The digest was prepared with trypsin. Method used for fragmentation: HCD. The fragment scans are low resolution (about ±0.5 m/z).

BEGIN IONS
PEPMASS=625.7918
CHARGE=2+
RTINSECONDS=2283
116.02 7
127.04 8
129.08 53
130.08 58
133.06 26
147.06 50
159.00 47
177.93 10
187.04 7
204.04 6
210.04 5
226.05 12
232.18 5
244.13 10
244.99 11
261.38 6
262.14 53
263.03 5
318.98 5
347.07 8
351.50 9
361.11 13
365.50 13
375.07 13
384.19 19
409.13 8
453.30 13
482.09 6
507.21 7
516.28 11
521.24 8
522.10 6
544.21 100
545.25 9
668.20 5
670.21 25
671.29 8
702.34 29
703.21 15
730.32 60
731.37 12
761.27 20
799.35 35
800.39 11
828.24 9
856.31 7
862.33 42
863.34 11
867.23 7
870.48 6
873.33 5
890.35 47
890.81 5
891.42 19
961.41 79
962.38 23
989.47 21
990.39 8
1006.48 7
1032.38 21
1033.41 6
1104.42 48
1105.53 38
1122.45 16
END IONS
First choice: [+57.0215]-RGIC[+57.0215]WC[+57.0215]VDK (confidence 35%); something else (confidence 65%)
Peak assignments: 129.08 is y1-H2O | 130.08 is y1-NH3 | 147.06 is y1 | 159.00 is immonium W | 244.13 is y2-H2O | 244.99 is y2-NH3 | 261.38 is y4++ | 262.14 is y2 | 361.11 is y3 | 384.19 is b3 | 516.28 is a4 | 521.24 is y4 | 544.21 is b4 | 545.25 is b4 isotope | 702.34 is a5 | 730.32 is b5 | 731.37 is b5 isotope | 867.23 is y6 | 873.33 is b6-NH3 | 890.35 is b6 | 989.47 is b7 | 990.39 is b7 isotope | 1104.42 is b8 | 1105.53 is b8 isotope